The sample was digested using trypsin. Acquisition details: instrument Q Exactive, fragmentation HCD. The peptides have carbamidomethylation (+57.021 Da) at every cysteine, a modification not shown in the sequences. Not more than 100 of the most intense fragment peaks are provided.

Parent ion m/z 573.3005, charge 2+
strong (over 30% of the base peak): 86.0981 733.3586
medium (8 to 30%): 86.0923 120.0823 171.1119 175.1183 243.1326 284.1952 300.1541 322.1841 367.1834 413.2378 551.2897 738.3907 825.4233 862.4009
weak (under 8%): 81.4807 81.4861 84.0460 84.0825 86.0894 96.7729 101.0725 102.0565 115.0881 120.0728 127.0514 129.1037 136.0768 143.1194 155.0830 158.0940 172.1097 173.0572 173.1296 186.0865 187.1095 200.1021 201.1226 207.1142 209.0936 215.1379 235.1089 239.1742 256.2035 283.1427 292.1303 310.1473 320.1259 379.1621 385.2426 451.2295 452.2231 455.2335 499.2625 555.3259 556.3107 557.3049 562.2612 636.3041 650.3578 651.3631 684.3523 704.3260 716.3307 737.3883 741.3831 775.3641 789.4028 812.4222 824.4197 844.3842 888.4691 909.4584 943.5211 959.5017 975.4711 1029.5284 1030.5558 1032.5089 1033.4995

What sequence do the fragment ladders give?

The precursor sits at m/z 573.3005 with charge 2+, so the neutral mass is 1144.586 Da.

Series: y; read from: C-terminus; start: water plus a proton (19.018):
y1 175.1183: +156.1005 = R
y2 322.1841: +147.0658 = F
y3 451.2295: +129.0454 = E
y5 636.3041: +185.0746 = possibly A + N, or G + Q (order not shown)
y6 733.3586: +97.0545 = P
y7 862.4009: +129.0423 = E
y9 1032.5089: +170.1080 = possibly A + V, or G + L/I (order not shown)
The gap from the last y ion to the whole peptide (MH+) is 113.08, which corresponds to L/I

The b ladder begins at 1.007 (a proton) and is read from the N-terminus:
b2 171.1119: +170.1046 = possibly A + V, or G + L/I (order not shown)
b3 284.1952: +113.0833 = L/I
b4 413.2378: +129.0426 = E

The complement of y 1032.5089 lies 57.02 from b 171.1119: G

The steps fix LGLEP[185.0746 Da]EFR, where a mass stands for residues that they leave open. I and L are not distinguished.

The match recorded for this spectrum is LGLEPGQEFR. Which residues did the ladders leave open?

185.0746 = GQ (calculated 185.080)
The peptide's calculated mass is 1144.588 Da.

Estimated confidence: near certain, 99%
Explained peaks:
- y1 +R, 175.12
- y2 +F, 322.18
- y3 +E, 451.23
- y5 +GQ, 636.30
- y6 +P, 733.36
- y6^2+, 367.18
- y7 +E, 862.40
- y9 +GL, 1032.51
- b2 +LG, 171.11
- b3 +L, 284.20
- b4 +E, 413.24
- y1-NH3, 158.09
- y4-NH3, 562.26
- y5-NH3^2+, 310.15
- y6-NH3, 716.33
- y7-H2O, 844.38
- a2, 143.12
- a3, 256.20
- a4, 385.24
- GQ internal, 186.09
- LE-CO internal, 215.14
- LE internal, 243.13
- GLE internal, 300.15
- immonium L/I, 86.10
- immonium F, 120.08